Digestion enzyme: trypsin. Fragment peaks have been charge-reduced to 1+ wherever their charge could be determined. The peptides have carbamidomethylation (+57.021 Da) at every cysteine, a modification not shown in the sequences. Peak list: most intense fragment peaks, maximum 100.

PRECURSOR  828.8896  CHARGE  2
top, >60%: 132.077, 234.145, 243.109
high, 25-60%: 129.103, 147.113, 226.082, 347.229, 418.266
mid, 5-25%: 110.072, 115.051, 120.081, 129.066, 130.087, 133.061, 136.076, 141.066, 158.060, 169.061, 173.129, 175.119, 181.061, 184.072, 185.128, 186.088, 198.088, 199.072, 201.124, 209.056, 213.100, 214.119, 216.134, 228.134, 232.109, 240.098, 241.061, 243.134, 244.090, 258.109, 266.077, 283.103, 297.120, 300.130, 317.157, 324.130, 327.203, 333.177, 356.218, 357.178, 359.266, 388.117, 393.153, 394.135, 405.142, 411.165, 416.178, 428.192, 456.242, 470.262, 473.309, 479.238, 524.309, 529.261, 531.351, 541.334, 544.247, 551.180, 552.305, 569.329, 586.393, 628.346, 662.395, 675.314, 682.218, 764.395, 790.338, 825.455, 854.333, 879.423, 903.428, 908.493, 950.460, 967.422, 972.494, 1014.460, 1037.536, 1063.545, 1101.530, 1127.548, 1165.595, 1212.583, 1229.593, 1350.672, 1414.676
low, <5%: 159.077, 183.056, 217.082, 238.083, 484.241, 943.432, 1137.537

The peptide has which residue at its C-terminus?
Residue: lysine (K).

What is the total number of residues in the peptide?
Its length is 14 residues.

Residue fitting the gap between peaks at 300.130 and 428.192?
The spacing comes out at 128.062. That corresponds to glutamine (Q), residue mass 128.059.

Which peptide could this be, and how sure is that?
NQGQQEM[Oxidation]YMLAISK (confidence 99%)

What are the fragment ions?
y1-H2O: 129.103
y1-NH3: 130.087
immonium Y: 136.076
y1: 147.113
int IS-CO: 173.129
int LA: 185.128
int QG: 186.088
int IS: 201.124
y2-H2O: 216.134
b2-NH3: 226.082
y2: 234.145
int QE-H2O: 240.098
b2: 243.109
int QE: 258.109
b3-NH3: 283.103
b3: 300.130
y3: 347.229
int QEM[Oxidation]: 405.142
b4-NH3: 411.165
y4: 418.266
b4: 428.192
y5: 531.351
y6: 662.395
y7: 825.455
y8-CH4SO: 908.493
y8: 972.494
y9-CH4SO: 1037.536
y9: 1101.530
y10-CH4SO: 1165.595
y10: 1229.593
y12-CH4SO: 1350.672
y12: 1414.676